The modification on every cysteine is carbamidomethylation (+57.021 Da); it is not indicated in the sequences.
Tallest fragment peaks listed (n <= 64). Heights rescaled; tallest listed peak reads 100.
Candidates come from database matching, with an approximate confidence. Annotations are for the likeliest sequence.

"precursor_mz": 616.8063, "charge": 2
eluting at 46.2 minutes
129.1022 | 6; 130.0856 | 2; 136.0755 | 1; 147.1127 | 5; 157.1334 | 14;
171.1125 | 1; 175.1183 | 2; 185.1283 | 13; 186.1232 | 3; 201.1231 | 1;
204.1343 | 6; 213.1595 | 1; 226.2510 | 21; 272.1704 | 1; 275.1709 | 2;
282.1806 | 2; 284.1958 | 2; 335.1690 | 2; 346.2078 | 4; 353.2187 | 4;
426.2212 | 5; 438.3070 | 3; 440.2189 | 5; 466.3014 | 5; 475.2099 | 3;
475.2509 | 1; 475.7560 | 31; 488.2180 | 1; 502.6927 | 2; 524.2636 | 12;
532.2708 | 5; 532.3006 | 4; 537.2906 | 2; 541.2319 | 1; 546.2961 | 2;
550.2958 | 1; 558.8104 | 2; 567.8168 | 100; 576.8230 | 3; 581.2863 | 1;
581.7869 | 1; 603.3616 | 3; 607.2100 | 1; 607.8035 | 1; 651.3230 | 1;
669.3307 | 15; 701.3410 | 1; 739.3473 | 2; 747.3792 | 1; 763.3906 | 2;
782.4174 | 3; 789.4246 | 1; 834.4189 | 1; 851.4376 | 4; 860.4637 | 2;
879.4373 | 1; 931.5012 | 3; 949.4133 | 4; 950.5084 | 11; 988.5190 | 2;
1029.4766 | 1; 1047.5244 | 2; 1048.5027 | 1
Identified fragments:
- y_1, 147.1127
- y_2, 204.1343
- y_3, 275.1709
- y_4, 346.2078
- y_5, 475.2509
- y_6, 532.2708
- y_7, 669.3307
- y_7(2+), 335.1690
- y_8, 782.4174
- y_9, 949.4133
- y_9(2+), 475.2099
- y_11(2+), 581.2863
- b_2, 185.1283
- b_3, 284.1958
- b_6, 701.3410
- b_10, 1029.4766
- y_1-H2O, 129.1022
- y_1-NH3, 130.0856
- y_2-H2O, 186.1232
- y_7-H2O, 651.3230
- y_9-H3PO4, 851.4376
- y_9-H3PO4(2+), 426.2212
- y_10-H3PO4, 950.5084
- y_10-H3PO4(2+), 475.7560
- y_11-H3PO4(2+), 532.3006
- b_4-H3PO4, 353.2187
- b_5-H3PO4, 466.3014
- b_6-H3PO4, 603.3616
- b_8-H3PO4, 789.4246
- b_9-H3PO4, 860.4637
- b_10-H3PO4, 931.5012
- b_11-H3PO4, 988.5190
- a_2, 157.1334
- parent-H3PO4(2+), 567.8168
- parent-H2O(2+), 607.8035
- internal LV, 213.1595
- y_11(2+) isotope, 581.7869
Suggested sequence: ALVS[Phospho]IHGEAAGK
ID confidence: very high
Other contenders: none in contention
Monoisotopic mass: 1231.5962 Da
Error: +1.5 ppm
Bonds covered: 11 of 11
Measured neutral mass: 1231.598 Da
Stretches of unproven order: none

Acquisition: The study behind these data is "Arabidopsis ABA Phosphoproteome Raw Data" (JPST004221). Organism(s): Arabidopsis thaliana. Sample details: strain: Col-0; genotype: wild type; material: root; treatment: abscisic acid (ABA); dose: 50 µM; time: 0 min; extract: phosphopeptide enrichment (HAMMOC). Protease used: trypsin. Peptides were fragmented with HCD and the spectra were recorded on Q Exactive.